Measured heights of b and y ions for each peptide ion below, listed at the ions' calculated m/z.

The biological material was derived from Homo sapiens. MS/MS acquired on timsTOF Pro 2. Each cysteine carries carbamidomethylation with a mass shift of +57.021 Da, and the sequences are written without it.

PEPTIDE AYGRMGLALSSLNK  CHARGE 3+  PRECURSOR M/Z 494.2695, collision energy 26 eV
<pre>
* (261.1557, 4272) "y2"
* (331.1976, 6816) "y6^2+"
* (374.2398, 8135) "y3"
* (375.1918, 5317) "b7^2+"
* (461.2718, 5181) "y4"
* (467.2524, 4683) "b9^2+"
* (548.3038, 3545) "y5"
* (579.2708, 4636) "b5"
* (623.8505, 10000) "y12^2+"
* (636.2922, 6138) "b6"
* (661.3879, 4683) "y6"
* (705.3821, 3591) "y13^2+"
* (732.4250, 5361) "y7"
* (749.3763, 9590) "b7"
* (820.4134, 9863) "b8"
* (845.5091, 3000) "y8"
* (902.5306, 4092) "y9"
* (933.4975, 2363) "b9"
* (1107.5615, 3364) "b11"
</pre>

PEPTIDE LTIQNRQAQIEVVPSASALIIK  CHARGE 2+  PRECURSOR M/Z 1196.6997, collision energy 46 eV
<pre>
* (373.2809, 1184) "y3"
* (899.5560, 5527) "y9"
* (1097.6929, 4343) "y11"
* (1166.6641, 10000) "b10"
* (1493.8435, 7500) "b13"
</pre>

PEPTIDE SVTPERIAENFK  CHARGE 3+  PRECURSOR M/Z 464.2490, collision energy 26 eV
<pre>
* (288.1554, 3926) "b3"
* (294.1812, 5562) "y2"
* (408.2242, 5703) "y3"
* (552.2958, 10000) "y9^2+"
* (602.8196, 7524) "y10^2+"
* (608.3038, 1589) "y5"
* (1097.5586, 421) "b10"
* (1103.5844, 2196) "y9"
</pre>